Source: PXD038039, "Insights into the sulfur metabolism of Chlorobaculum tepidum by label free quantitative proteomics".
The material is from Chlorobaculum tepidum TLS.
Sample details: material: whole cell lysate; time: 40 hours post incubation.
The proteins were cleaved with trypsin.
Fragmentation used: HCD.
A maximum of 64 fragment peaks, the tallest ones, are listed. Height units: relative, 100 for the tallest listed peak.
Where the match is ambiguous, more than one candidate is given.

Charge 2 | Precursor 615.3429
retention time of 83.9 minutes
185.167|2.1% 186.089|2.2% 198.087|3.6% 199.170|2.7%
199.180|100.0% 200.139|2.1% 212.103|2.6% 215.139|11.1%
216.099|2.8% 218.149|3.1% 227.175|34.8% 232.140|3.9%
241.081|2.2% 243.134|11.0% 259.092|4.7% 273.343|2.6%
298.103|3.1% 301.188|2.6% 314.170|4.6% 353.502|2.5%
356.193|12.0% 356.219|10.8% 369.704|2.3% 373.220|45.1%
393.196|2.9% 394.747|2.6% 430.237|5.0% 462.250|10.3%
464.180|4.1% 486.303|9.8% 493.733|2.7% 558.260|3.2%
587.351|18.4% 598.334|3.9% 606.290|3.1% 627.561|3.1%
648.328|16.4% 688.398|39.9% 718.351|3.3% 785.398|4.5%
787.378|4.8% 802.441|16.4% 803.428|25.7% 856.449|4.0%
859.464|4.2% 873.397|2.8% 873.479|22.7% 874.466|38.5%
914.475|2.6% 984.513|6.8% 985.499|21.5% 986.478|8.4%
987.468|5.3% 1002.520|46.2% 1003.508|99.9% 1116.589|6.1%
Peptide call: LIEAN[Deamidated]TTIPTR
P(correct): 0.98
Alternative assignments: n/a
Calculated mass: 1228.6663 Da
Precursor mass error: +4.0 ppm
Species: Chlorobaculum tepidum
Observed mass: 1228.671 Da
Order not shown by the fragments: P9-R11
Ions assigned:
373.22 → y3
486.30 → y4
587.35 → y5
688.40 → y6
803.43 → y7
874.47 → y8
1003.51 → y9
1116.59 → y10
227.18 → b2
356.22 → b3
356.19 → y3-17
856.45 → y8-18
985.50 → y9-18
986.48 → y9-17
199.18 → a2
215.14 → internal TI
243.13 → internal IE
314.17 → internal IEA